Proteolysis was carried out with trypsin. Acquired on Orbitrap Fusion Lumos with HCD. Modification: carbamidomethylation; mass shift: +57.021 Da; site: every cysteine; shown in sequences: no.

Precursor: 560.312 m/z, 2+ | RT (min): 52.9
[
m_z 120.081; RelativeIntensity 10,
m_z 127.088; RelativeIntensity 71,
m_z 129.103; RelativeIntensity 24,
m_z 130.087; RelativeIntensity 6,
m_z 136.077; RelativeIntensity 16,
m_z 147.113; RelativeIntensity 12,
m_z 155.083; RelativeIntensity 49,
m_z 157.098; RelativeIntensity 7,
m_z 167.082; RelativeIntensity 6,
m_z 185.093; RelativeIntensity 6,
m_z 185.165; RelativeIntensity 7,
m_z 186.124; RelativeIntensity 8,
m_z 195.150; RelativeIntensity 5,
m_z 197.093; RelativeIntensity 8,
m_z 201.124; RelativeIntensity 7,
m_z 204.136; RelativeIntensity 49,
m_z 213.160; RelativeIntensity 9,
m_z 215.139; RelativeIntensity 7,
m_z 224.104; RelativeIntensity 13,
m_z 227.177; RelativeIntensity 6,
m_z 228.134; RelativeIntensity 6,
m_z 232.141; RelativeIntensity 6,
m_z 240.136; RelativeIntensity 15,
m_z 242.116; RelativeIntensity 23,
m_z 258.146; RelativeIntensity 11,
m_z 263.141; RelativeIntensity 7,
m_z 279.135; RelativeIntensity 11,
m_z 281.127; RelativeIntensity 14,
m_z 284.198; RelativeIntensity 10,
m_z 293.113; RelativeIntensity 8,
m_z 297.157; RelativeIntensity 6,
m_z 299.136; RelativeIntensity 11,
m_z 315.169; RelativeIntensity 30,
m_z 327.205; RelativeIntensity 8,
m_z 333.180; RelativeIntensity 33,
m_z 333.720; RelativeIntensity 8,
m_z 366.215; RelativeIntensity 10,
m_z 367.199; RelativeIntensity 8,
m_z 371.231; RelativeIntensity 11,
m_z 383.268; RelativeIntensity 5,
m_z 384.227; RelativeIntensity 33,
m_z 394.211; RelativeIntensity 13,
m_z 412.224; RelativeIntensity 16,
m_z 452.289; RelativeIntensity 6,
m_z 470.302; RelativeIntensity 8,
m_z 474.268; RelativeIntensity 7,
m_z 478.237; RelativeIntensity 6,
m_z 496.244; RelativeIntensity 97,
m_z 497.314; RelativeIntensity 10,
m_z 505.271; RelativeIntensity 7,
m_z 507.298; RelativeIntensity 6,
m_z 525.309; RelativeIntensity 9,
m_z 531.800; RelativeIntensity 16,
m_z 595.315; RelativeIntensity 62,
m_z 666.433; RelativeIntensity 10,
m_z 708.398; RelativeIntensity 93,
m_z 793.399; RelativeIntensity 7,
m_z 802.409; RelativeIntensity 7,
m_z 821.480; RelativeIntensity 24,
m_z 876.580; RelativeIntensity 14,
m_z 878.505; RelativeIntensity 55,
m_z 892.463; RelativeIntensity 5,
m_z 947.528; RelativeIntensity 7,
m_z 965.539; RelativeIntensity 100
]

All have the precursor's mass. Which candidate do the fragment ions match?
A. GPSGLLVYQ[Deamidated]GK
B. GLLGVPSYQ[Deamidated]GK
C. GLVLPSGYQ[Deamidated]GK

Answer: A
b and y ions matched in the spectrum: 15 for A, 6 for B and 6 for C.

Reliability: 0.99
Peak assignments:
147.113	y1
204.136	y2
333.180	y3
496.244	y4
595.315	y5
708.398	y6
821.480	y7
878.505	y8
965.539	y9
531.800	y10(2+)
155.083	b2
242.116	b3
299.136	b4
412.224	b5
525.309	b6
129.103	y1-H2O
130.087	y1-NH3
186.124	y2-H2O
315.169	y3-H2O
478.237	y4-H2O
947.528	y9-H2O
474.268	y9-H2O(2+)
224.104	b3-H2O
281.127	b4-H2O
394.211	b5-H2O
507.298	b6-H2O
127.088	a2
384.227	a5
497.314	a6
157.098	int. PS-CO
167.082	int. PS-H2O
185.093	int. PS
185.165	int. LV-CO
213.160	int. LV
227.177	int. LL
240.136	int. SGL-H2O
258.146	int. SGL
263.141	int. VY
284.198	int. GLL
293.113	int. YQ[Deamidated]
371.231	int. SGLL
383.268	int. GLLV
505.271	int. LVYQ[Deamidated]
136.077	imm Y